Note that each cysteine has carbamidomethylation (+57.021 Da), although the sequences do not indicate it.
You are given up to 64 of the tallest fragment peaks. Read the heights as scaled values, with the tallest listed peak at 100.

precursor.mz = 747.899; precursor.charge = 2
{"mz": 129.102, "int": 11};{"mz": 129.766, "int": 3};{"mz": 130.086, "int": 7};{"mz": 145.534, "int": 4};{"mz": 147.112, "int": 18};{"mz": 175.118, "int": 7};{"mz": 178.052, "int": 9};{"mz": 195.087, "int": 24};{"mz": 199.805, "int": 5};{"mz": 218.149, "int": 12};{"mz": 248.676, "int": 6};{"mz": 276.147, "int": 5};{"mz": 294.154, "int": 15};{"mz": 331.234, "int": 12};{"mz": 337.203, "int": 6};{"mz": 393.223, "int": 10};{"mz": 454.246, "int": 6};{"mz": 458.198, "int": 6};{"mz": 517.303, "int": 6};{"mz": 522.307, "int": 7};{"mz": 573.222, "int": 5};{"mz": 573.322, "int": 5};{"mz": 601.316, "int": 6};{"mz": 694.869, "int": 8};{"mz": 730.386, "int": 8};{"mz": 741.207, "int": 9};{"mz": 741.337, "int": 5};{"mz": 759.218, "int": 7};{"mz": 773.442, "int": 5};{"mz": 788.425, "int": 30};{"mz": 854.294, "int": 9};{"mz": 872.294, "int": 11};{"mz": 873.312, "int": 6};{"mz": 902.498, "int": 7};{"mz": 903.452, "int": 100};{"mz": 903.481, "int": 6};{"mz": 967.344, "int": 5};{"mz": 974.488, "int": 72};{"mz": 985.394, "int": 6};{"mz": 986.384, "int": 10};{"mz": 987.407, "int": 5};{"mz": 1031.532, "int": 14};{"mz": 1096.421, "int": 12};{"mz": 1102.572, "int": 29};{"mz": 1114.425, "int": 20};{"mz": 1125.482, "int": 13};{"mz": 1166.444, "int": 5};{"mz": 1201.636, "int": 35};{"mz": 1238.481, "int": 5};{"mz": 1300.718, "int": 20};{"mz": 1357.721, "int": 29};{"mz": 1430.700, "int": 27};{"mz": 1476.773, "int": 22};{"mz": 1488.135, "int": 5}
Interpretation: HGVVAEESLTSLPR, 99%
Modifications: none
Formula: C64H107N19O22
Theoretical neutral mass: 1493.7838 Da
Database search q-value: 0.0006
Protein: CASP8-associated protein 2 (Casp8ap2, Q9WUF3)
Taxon: Mus musculus
Stretches of unproven order: S8-P13
Peak annotations: y1 = 175.118, b2 = 195.087, b3-18 = 276.147, b3 = 294.154, b4 = 393.223, y11(2+) = 601.316, y7 = 773.442, y8 = 902.498, y9 = 1031.532, y10 = 1102.572, y11 = 1201.636, y12 = 1300.718, y13 = 1357.721

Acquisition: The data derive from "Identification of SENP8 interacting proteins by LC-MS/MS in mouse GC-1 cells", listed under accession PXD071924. Sample: Mus musculus. Sample details: strain: GC-1 spermatogonial cell line; material: cell lysate; extract: anti-Flag immunoprecipitation, in-gel digest. The peptides result from digestion with trypsin. The spectra were recorded on Orbitrap Fusion Lumos. Fragment m/z values are singly charged equivalents where a charge could be assigned, and as recorded otherwise.